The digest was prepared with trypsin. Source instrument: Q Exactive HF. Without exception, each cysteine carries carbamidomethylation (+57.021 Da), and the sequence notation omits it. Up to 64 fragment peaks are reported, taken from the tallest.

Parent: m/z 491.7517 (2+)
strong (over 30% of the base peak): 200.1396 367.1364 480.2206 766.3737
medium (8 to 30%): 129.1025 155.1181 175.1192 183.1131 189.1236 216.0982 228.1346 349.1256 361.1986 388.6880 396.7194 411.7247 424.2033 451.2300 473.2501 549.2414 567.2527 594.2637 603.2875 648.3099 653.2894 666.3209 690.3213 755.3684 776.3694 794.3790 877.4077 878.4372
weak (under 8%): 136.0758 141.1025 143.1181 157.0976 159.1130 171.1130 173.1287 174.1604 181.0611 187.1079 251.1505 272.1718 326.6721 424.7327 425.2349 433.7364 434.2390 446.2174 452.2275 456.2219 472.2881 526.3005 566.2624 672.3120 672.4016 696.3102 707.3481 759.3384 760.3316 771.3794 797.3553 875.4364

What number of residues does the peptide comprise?
9 residues.

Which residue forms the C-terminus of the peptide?
Alanine, i.e. A.

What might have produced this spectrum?
NINDHISVA
Estimated confidence: 0.98
Competing matches: none

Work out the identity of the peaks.
200.14 is a2, 367.14 is internal NDH, 480.22 is internal INDH, 755.37 is y7, 794.38 is b7, 776.37 is b7-18, 228.13 is b2, 594.26 is b5, 189.12 is y2, 690.32 is b6-17, 388.69 is b7-18^2+, 707.35 is b6, 526.30 is y5, 171.11 is y2-18, 875.44 is b8-18

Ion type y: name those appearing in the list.
y2, y5 and y7.

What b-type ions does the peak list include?
b2, b5, b6 and b7.